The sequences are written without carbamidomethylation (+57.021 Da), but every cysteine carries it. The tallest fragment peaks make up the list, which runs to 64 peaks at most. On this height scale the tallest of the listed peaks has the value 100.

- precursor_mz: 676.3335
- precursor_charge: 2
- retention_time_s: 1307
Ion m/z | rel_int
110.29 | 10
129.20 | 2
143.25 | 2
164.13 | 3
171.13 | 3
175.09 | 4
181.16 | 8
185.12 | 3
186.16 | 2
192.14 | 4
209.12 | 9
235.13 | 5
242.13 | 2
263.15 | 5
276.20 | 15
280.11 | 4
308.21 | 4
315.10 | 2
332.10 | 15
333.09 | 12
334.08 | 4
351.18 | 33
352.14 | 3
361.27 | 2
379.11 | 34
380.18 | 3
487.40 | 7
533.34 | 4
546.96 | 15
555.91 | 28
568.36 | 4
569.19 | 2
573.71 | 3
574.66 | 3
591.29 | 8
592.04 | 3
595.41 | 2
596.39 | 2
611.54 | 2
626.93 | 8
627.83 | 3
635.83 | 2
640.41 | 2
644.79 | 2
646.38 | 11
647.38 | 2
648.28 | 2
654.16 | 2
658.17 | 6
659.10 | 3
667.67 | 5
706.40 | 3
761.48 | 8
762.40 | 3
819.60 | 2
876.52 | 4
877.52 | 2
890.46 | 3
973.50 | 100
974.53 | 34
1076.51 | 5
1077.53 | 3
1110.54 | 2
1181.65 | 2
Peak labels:
y1 +R	175.09
y2 +T	276.20
y5 +AGE	533.34
y6 +L	646.38
y7 +D	761.48
y8 +D	876.52
y9 +P	973.50
y9 2+	487.40
y10 +H	1110.54
y10 2+	555.91
y11 +A	1181.65
y12 2+ +A	626.93
b2 +VA	171.13
b3 +A	242.13
b4 +H	379.11
b6 +PD	591.29
b7 +D	706.40
b9 +LA	890.46
b11 +GE	1076.51
y10-H2O 2+	546.96
b4-H2O	361.27
a2	143.25
a4	351.18
b4 isotope	380.18
y6 isotope	647.38
y7 isotope	762.40
y8 isotope	877.52
y9 isotope	974.53
b11 isotope	1077.53
Possible peptides: {"VAAHPDDLAGETR": "99%"}
Formula: C56H90N18O21; Precursor mass error: -0.3 ppm; Matched intensity: 71%

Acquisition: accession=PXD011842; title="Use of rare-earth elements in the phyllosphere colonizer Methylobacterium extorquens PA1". The biological source of the sample is Methylorubrum extorquens PA1. Sample conditions: strain: PA1; material: bacterial cells. Cleaved with trypsin. These are HCD spectra acquired on Orbitrap Fusion. Fragments were measured at unit resolution, so match them within 0.5 m/z.